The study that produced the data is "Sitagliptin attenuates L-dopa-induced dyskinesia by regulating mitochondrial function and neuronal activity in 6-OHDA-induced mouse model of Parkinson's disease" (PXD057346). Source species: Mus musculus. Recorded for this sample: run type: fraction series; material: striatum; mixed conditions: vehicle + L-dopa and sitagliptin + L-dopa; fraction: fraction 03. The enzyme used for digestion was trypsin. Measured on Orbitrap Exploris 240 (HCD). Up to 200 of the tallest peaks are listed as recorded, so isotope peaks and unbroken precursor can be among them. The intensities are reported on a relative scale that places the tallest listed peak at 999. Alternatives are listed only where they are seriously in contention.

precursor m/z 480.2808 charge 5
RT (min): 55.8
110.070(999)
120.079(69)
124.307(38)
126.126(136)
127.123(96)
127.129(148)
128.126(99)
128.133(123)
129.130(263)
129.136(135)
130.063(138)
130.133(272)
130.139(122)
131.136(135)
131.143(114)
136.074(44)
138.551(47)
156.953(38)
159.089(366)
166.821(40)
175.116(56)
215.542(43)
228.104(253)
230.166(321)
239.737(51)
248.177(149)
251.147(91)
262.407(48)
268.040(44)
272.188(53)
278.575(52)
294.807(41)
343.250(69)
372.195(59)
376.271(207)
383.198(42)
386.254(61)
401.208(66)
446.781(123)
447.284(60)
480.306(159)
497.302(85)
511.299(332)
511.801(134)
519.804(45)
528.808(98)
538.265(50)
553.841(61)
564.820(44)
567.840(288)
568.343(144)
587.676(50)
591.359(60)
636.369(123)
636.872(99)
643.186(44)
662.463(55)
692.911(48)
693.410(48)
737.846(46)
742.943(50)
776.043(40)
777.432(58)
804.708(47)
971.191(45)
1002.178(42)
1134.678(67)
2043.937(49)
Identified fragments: 376.271 y1 | 591.359 y3 | 777.432 y4 | 446.781 b4++ | 511.299 b5++ | 1134.678 b6 | 567.840 b6++ | 636.369 b7++ | 692.911 b8++ | 251.147 internal-LH | 110.070 immonium H | 136.074 immonium Y | 159.089 immonium W | 230.166 whole tag | 126.126 reporter | 127.123 reporter | 127.129 reporter | 128.126 reporter | 128.133 reporter | 129.130 reporter | 129.136 reporter | 130.133 reporter | 130.139 reporter | 131.136 reporter | 131.143 reporter | 447.284 b4++ isotope | 511.801 b5++ isotope | 568.343 b6++ isotope | 636.872 b7++ isotope | 693.410 b8++ isotope
Best candidate: [TMT6plex]-K[TMT6plex]YAAELHLVHWNTK[TMT6plex]
Reliability: firm, 99%
Formula: C104[13C]12H180N25[15N]3O26
Calculated monoisotopic mass: 2396.3937 Da
Error: -10.9 ppm
Matched intensity: 68%
Bond coverage: 8 of 13
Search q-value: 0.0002
Measured neutral mass: 2396.368 Da
Residues whose order the peaks leave open: K1-A4, V9-H10, N12-T13